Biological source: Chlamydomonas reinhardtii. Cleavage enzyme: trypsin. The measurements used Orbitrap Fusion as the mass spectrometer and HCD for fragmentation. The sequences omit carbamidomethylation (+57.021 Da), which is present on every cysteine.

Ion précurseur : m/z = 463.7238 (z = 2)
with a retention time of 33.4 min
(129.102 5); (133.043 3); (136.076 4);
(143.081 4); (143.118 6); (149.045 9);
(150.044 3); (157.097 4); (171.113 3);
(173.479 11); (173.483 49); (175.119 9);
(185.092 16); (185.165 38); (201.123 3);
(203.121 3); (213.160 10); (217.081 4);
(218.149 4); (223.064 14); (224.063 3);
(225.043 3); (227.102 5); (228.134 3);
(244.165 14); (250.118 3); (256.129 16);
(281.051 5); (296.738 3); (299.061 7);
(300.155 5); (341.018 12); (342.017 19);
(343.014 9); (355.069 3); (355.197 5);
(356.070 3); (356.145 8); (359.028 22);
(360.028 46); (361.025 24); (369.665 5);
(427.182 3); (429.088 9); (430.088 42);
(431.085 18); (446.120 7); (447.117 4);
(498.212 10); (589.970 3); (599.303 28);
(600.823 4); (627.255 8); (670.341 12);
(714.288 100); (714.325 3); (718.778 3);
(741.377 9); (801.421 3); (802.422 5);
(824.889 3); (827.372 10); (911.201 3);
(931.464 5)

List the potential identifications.
VLSECYR (confident, 99%)

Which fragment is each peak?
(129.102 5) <unassigned>; (133.043 3) <Imm-C(cam)>; (136.076 4) <Imm-Y>;
(143.081 4) <unassigned>; (143.118 6) <unassigned>; (149.045 9) <unassigned>;
(150.044 3) <unassigned>; (157.097 4) <unassigned>; (171.113 3) <unassigned>;
(173.479 11) <unassigned>; (173.483 49) <unassigned>; (175.119 9) <y1>;
(185.092 16) <unassigned>; (185.165 38) <a2>; (201.123 3) <unassigned>;
(203.121 3) <unassigned>; (213.160 10) <b2>; (217.081 4) <unassigned>;
(218.149 4) <unassigned>; (223.064 14) <unassigned>; (224.063 3) <unassigned>;
(225.043 3) <unassigned>; (227.102 5) <unassigned>; (228.134 3) <unassigned>;
(244.165 14) <unassigned>; (250.118 3) <unassigned>; (256.129 16) <unassigned>;
(281.051 5) <unassigned>; (296.738 3) <unassigned>; (299.061 7) <unassigned>;
(300.155 5) <unassigned>; (341.018 12) <unassigned>; (342.017 19) <unassigned>;
(343.014 9) <unassigned>; (355.069 3) <unassigned>; (355.197 5) <unassigned>;
(356.070 3) <unassigned>; (356.145 8) <unassigned>; (359.028 22) <unassigned>;
(360.028 46) <unassigned>; (361.025 24) <unassigned>; (369.665 5) <unassigned>;
(427.182 3) <unassigned>; (429.088 9) <unassigned>; (430.088 42) <unassigned>;
(431.085 18) <unassigned>; (446.120 7) <unassigned>; (447.117 4) <unassigned>;
(498.212 10) <y3>; (589.970 3) <unassigned>; (599.303 28) <unassigned>;
(600.823 4) <unassigned>; (627.255 8) <y4>; (670.341 12) <unassigned>;
(714.288 100) <y5>; (714.325 3) <unassigned>; (718.778 3) <unassigned>;
(741.377 9) <unassigned>; (801.421 3) <unassigned>; (802.422 5) <unassigned>;
(824.889 3) <unassigned>; (827.372 10) <y6>; (911.201 3) <unassigned>;
(931.464 5) <unassigned>